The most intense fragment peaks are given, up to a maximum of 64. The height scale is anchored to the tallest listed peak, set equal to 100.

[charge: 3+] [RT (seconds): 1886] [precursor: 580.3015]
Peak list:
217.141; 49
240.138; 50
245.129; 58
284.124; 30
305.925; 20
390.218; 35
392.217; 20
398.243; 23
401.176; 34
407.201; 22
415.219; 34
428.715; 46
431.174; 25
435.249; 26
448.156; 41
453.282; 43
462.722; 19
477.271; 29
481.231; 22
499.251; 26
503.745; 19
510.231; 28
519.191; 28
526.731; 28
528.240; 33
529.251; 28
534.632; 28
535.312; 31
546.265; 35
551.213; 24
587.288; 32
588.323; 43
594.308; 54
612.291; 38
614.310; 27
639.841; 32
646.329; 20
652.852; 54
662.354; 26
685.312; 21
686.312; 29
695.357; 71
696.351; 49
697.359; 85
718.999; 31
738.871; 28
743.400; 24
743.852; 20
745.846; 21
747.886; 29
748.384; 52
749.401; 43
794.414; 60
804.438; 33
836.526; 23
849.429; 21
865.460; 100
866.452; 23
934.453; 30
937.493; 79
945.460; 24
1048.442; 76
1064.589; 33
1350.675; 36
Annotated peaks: 390.218 y3, 594.308 y5, 695.357 y6, 794.414 y7, 865.460 y8, 1064.589 y10, 697.359 y13++, 747.886 y14++, 804.438 y15++, 245.129 b2, 546.265 b5, 945.460 b9, 588.323 y11-H2O++, 738.871 y14-H2O++, 528.240 b5-H2O, 428.715 b8-H2O++, 217.141 a2, 415.219 internal LTAE
Leading candidate: MLTAEEKAAVTGFWGK, near certain
Formula: C79H123N19O23S
Monoisotopic mass: 1737.8760 Da
Precursor mass error: +3.8 ppm
Matched intensity: 37%
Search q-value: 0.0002
Observed mass: 1737.883 Da
Order not fixed by the main ion series: A4-E5, K7-A8, G12-F13, W14-K16

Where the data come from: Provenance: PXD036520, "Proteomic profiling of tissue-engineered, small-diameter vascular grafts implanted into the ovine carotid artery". Sample source (organism): Ovis aries. Protein cleavage by trypsin. Instrument for these spectra: timsTOF Pro.